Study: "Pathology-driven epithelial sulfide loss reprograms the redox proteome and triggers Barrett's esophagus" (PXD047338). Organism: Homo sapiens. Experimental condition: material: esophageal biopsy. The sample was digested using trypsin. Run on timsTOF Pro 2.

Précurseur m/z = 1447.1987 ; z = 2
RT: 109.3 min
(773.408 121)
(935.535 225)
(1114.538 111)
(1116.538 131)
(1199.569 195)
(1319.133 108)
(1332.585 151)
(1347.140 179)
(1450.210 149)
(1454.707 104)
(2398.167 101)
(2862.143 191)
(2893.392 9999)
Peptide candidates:
* SLGPAAPIIDSPYGDPIDPEDAPESITR, probability 0.60
Precursor neutral mass: 2892.383 Da
Marked peaks:
2893.39 → parent
1347.14 → y26²⁺
773.41 → y7
1114.54 → y10
1454.71 → b15